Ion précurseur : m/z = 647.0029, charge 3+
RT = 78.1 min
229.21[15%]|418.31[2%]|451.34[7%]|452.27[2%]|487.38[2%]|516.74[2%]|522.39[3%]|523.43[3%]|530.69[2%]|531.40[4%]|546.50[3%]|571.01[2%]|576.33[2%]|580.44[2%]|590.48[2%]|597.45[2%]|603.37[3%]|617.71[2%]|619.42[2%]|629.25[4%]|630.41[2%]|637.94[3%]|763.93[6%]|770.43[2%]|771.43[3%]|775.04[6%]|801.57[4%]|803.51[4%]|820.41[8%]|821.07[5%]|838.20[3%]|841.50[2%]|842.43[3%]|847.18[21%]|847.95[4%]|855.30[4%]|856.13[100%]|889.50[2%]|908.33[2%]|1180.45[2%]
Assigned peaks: y2 = 229.21 | y8 = 889.50 | b1 = 418.31 | b2 = 531.40 | b5 = 803.51 | b8++ = 576.33 | b11++ = 763.93 | b12++ = 820.41 | b13++ = 856.13 | y7-H2O = 770.43 | y7-NH3 = 771.43 | b13-H2O++ = 847.18 | a3 = 590.48
Candidates:
1) [TMTpro]-IISNASC[Carbamidomethyl]TTNC[Carbamidomethyl]LAPL	90%
Mods: a TMTpro tag on the N-terminus, carbamidomethylation on C7 and carbamidomethylation on C11 | Formula: C75[13C]7H140N20[15N]2O27S2 | Calculated monoisotopic mass: 1937.9875 Da | Mass error: -0.3 ppm | Explained intensity: 67% | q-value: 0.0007 | Protein: Glyceraldehyde-3-phosphate dehydrogenase (GAPDH, P04406) | Location: 146-160 | Taxon: Homo sapiens | Measured neutral mass: 1937.987 Da | Specificity: one end was not made by the enzyme

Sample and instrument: Sample source (organism): Homo sapiens. Conditions of this sample: material: retina (macular punch inferior to fovea); mixed in multiplex: post-mortem interval 12 h and 18 h, 7 donors; fraction: high pH fraction 26% acetonitrile. The digesting enzyme was trypsin. Recorded with CID fragmentation (instrument: Orbitrap Eclipse). Fragments were measured at unit resolution, so match them within 0.5 m/z.